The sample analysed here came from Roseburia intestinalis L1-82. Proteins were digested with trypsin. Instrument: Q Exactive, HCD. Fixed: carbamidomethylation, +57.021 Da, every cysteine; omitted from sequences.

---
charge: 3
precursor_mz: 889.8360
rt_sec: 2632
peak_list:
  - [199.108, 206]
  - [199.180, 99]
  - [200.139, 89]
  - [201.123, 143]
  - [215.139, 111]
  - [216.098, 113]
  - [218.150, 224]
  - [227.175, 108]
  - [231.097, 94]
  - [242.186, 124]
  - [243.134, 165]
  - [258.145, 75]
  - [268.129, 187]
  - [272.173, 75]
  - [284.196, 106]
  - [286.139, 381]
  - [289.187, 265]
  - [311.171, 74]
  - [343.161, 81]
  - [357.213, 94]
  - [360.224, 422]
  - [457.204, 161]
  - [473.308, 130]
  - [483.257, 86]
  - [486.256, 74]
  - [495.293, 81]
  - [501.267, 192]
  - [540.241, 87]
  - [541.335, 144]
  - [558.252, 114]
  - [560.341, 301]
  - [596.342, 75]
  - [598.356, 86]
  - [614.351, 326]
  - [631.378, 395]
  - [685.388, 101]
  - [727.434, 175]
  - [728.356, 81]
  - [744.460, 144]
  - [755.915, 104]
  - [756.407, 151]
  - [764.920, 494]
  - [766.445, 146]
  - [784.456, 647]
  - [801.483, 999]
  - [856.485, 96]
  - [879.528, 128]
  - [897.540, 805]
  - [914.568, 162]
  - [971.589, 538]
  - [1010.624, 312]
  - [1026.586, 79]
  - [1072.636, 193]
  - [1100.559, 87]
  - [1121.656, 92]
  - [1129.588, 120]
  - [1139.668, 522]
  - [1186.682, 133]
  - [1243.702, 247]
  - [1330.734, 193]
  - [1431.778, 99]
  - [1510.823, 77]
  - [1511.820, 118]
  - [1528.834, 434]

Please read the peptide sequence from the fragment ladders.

Precursor m/z 889.8360 at 3+ works out to 2666.486 Da neutral mass.

Series: y; read from: C-terminus; start: water plus a proton (19.018):
y2 218.150: +199.132 = a gap that may be A + K (this step gives no order)
y3 289.187: +71.037 = A
y4 360.224: +71.037 = A
y5 473.308: +113.084 = L/I
y6 560.341: +87.033 = S
y7 631.378: +71.037 = A
y8 744.460: +113.082 = L/I
y9 801.483: +57.023 = G
y10 914.568: +113.085 = L/I
y11 971.589: +57.021 = G
y12 1072.636: +101.047 = T
y13 1186.682: +114.046 = N
y14 1243.702: +57.020 = G
y15 1330.734: +87.032 = S
y16 1431.778: +101.044 = T
y17 1528.834: +97.056 = P
MH+ exceeds the last y ion by 1138.66, corresponding to an unresolved gap

b series, N-terminal end first, starting from the mass of a proton (1.007):
b? 284.196: +283.189 = an unresolved gap
b? 541.335: +257.139 = a gap that may be E + K, or R + T (this step gives no order)
b? 598.356: +57.021 = G
b? 685.388: +87.032 = S
b? 784.456: +99.068 = V
b? 897.540: +113.084 = L/I
b? 1010.624: +113.084 = L/I
b? 1139.668: +129.044 = E

So far the sequence reads [283.189][257.139]GSVLLEPTSGNTGLGLASLAA[199.132], with masses in place of the unread parts. Read L as L or I.

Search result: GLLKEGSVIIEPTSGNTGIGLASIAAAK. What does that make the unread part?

283.189 Da is GLL, whose residues add up to 283.190.
257.139 Da is KE, whose residues add up to 257.138.
199.132 Da is AK, whose residues add up to 199.132.
The whole peptide comes to 2666.485 Da, against 2666.486 measured.

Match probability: 99%
Fragment assignments: 199.11 = int PT, 199.18 = int LL-CO, 200.14 = y2-H2O, 201.12 = y2-NH3, 215.14 = int IE-CO, 216.10 = int NT, 218.15 = y2, 227.18 = int LL, 242.19 = int LK, 243.13 = int IE, 258.15 = int KE, 268.13 = int PTS-H2O, 284.20 = b3, 286.14 = int PTS, 289.19 = y3, 343.16 = int PTSG, 357.21 = int GSVI, 360.22 = y4, 457.20 = int PTSGN, 473.31 = y5, 541.34 = b5, 558.25 = int PTSGNT, 560.34 = y6, 598.36 = b6, 614.35 = y7-NH3, 631.38 = y7, 685.39 = b7, 727.43 = y8-NH3, 744.46 = y8, 755.92 = y17-H2O^2, 756.41 = y17-NH3^2, 764.92 = y17^2, 766.45 = b8-H2O, 784.46 = b8, 801.48 = y9, 879.53 = b9-H2O, 897.54 = b9, 914.57 = y10, 971.59 = y11, 1010.62 = b10, 1072.64 = y12, 1121.66 = b11-H2O, 1139.67 = b11, 1186.68 = y13, 1243.70 = y14, 1330.73 = y15, 1431.78 = y16, 1510.82 = y17-H2O, 1511.82 = y17-H2O iso1, 1528.83 = y17